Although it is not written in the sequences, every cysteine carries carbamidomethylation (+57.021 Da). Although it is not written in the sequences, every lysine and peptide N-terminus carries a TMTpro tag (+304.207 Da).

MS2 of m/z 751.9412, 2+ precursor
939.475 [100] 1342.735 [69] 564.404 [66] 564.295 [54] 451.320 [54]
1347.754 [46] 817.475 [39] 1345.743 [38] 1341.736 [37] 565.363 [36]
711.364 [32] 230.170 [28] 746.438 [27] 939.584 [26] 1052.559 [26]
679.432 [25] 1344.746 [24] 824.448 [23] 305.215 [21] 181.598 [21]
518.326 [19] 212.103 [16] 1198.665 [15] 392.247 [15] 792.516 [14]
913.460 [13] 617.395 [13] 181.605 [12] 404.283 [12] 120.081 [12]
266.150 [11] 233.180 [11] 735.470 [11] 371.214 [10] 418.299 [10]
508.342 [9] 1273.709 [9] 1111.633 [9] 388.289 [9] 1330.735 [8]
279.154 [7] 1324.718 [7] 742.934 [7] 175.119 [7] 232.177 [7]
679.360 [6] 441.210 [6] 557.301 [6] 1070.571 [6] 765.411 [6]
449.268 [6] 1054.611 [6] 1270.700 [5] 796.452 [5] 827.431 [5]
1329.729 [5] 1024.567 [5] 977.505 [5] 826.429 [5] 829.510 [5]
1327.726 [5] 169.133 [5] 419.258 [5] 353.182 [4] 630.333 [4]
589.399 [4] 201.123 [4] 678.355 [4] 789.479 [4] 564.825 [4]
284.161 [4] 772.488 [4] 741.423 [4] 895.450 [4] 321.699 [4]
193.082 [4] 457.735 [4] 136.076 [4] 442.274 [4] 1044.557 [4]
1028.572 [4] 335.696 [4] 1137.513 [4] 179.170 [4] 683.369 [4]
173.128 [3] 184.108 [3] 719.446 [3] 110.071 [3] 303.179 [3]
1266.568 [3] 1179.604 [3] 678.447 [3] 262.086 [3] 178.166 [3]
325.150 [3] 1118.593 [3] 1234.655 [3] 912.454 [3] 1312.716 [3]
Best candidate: SGDFLDLK
Estimated confidence: confident
Modified residues: only the fixed ones | Precursor error: +2.7 ppm | Explained intensity: 39% | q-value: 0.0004
Fragment matches:
* 939.48 = b6
* 564.40 = y2
* 564.30 = b3
* 451.32 = y1
* 711.36 = b4
* 939.58 = y5
* 1052.56 = b7
* 679.43 = y3
* 824.45 = b5
* 305.22 = cleaved tag
* 392.25 = b1
* 792.52 = y4
* 120.08 = Imm-F
* 1111.63 = y7
* 742.93 = precursor-H2O++
* 449.27 = b2
* 1054.61 = y6
* 796.45 = a5
* 1024.57 = a7
* 683.37 = a4

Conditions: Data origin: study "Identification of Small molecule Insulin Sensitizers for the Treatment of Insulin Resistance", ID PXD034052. The sample is from Mus musculus. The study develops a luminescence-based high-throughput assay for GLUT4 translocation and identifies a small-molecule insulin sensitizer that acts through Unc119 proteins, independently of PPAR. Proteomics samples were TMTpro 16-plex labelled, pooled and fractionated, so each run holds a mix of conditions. Conditions of this sample: multiplex: pooled TMTpro-16plex channels of mixed experimental conditions. Proteins were cut into peptides with trypsin. Which instrument and fragmentation? Orbitrap Eclipse and HCD.